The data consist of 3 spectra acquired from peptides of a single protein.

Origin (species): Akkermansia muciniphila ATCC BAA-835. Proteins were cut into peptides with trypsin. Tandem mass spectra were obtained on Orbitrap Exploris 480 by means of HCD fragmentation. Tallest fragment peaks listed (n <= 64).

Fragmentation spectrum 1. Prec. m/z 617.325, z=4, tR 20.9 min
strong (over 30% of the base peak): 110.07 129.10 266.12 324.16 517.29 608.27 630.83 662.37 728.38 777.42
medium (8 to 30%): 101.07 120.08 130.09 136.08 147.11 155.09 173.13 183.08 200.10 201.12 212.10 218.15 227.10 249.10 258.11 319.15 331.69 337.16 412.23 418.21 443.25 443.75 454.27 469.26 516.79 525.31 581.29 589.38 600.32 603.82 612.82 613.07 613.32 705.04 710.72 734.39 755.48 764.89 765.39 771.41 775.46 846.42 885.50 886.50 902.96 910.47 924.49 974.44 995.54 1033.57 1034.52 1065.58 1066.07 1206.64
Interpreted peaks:
- 101.07: imm Q
- 110.07: imm H
- 120.08: imm F
- 129.10: y1-H2O
- 130.09: y1-NH3
- 136.08: imm Y
- 147.11: y1
- 200.10: QA internal
- 201.12: y2-NH3
- 212.10: PN internal
- 218.15: y2
- 227.10: PE internal
- 249.10: b2-NH3
- 266.12: b2
- 319.15: b3-H2O
- 324.16: PPE internal
- 331.69: y6²⁺
- 337.16: b3
- 412.23: y4
- 469.26: b8²⁺
- 525.31: y5
- 603.82: y11²⁺
- 612.82: precursor-H2O⁴⁺
- 613.07: precursor-NH3⁴⁺
- 613.32: precursor-NH3⁴⁺+i
- 630.83: b11²⁺
- 662.37: y6
- 710.72: y19³⁺
- 734.39: y20³⁺
- 764.89: b14²⁺
- 765.39: y14²⁺
- 775.46: y7
- 846.42: b15²⁺
- 902.96: b16²⁺
- 995.54: y9
- 1206.64: y11
Possible peptides:
#1 HQAPVTRFPPEPNGYLHIGHAK, very high, 99%

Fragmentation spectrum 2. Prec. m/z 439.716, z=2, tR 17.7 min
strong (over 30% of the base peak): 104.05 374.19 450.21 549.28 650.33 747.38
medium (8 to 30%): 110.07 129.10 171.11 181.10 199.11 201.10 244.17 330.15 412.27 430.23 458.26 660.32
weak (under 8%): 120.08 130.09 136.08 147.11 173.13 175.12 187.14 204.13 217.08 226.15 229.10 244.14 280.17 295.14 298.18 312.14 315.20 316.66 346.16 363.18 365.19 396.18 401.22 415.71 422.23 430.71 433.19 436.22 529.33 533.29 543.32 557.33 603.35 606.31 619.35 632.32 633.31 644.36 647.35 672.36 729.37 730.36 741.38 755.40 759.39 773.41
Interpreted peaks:
- 104.05: imm M
- 171.11: PT-CO internal
- 175.12: y1
- 181.10: PT-H2O internal
- 199.11: PT internal
- 201.10: a2
- 229.10: b2
- 280.17: PTV-H2O internal
- 298.18: PTV internal
- 312.14: b3-H2O
- 316.66: y6-H2O²⁺
- 330.15: b3
- 346.16: y3-NH3
- 363.18: y3
- 365.19: y7-H2O²⁺
- 374.19: y7²⁺
- 430.71: precursor-H2O²⁺
- 433.19: y4-NH3
- 450.21: y4
- 549.28: y5
- 632.32: y6-H2O
- 650.33: y6
- 729.37: y7-H2O
- 747.38: y7
Possible peptides:
#1 MPTVSGMR, very high, 99%
Probable second peptide in the scan: KITDVDTLDAPK (3+, m/z 439.24): y1 147.11, y2 244.17, y3 315.20, y4 430.23, b4 458.26, y5 543.32, b5 557.33, y6 644.36, b6 672.36, b7 773.41

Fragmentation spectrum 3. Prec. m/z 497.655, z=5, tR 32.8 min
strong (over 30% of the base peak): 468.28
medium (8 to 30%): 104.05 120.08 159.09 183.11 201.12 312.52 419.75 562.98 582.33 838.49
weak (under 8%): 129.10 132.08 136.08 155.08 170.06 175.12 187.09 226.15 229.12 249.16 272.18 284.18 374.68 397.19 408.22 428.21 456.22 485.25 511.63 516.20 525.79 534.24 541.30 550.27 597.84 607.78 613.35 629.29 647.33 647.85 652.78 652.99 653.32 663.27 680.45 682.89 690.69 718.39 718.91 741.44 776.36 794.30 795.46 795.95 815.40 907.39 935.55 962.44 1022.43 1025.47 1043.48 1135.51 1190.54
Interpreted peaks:
- 104.05: imm M
- 120.08: imm F
- 136.08: imm Y
- 159.09: imm W
- 175.12: y1
- 201.12: a2
- 226.15: PK internal
- 229.12: b2
- 312.52: y7³⁺
- 397.19: b3-H2O
- 419.75: y6²⁺
- 468.28: y7²⁺
- 485.25: y3
- 516.20: ERDD internal
- 525.79: y8²⁺
- 582.33: y9²⁺
- 613.35: y4
- 647.85: y10²⁺
- 652.78: b10-NH3²⁺
- 652.99: y15³⁺
- 653.32: y15³⁺+i
- 690.69: y16³⁺
- 741.44: y5
- 838.49: y6
- 935.55: y7
- 1025.47: b8-H2O
- 1043.48: b8
- 1190.54: b9
Possible peptides:
#1 EVWIERDDFMLDPPKKYFR, very high, 99%

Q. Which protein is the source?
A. Glutamine--tRNA ligase (glnS, B2UNE7).

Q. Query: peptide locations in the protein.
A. HQAPVTRFPPEPNGYLHIGHAK (25-46), MPTVSGMR (292-299), EVWIERDDFMLDPPKKYFR (387-405).

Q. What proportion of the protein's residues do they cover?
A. The peptides include 49 of the 559 residues of the protein (9%).